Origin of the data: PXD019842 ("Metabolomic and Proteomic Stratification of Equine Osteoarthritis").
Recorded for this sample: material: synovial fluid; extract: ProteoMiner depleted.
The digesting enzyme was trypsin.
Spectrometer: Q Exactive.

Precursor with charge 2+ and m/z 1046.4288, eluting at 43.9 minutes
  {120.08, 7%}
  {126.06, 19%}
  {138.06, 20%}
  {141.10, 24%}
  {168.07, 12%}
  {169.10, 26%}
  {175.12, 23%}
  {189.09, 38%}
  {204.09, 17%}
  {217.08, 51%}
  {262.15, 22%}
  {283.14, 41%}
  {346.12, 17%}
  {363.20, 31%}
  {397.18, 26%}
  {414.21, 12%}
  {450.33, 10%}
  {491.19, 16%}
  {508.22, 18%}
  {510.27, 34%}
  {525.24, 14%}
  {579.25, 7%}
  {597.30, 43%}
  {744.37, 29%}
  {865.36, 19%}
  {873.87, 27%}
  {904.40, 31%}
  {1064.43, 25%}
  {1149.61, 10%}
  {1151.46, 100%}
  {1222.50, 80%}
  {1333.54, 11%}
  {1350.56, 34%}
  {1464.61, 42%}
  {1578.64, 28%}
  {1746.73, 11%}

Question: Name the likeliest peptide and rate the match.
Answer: SEEPANNQASC(+57.02)C(+57.02)FSFTSR
Probability: 99%

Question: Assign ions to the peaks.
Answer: {"immonium F": 120.08, "PA-CO internal": 141.10, "PA internal": 169.10, "y1": 175.12, "a2": 189.09, "b2": 217.08, "y2": 262.15, "PAN internal": 283.14, "b3": 346.12, "y3": 363.20, "PANN internal": 397.18, "y4": 510.27, "PANNQ internal": 525.24, "y5": 597.30, "y6": 744.37, "y15-NH3^2": 865.36, "y15^2": 873.87, "y7": 904.40, "y8": 1064.43, "y9": 1151.46, "y10": 1222.50, "y11-NH3": 1333.54, "y11": 1350.56, "y12": 1464.61, "y13": 1578.64, "y15": 1746.73}

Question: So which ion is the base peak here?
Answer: The signal at m/z 1151.46 corresponds to y9, namely the last 9 residues (SCCFSFTSR), charge 1+.

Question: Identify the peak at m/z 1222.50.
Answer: It is y10 at m/z 1222.50: the last 10 residues (ASCCFSFTSR), charge 1+.

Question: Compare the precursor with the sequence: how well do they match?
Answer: Since the calculated m/z is 1046.4284, the error works out to +0.4 ppm.

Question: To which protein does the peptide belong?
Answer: C-C motif chemokine (F6RLX6), residues 93 to 110; number of other genes with the same peptide: 1.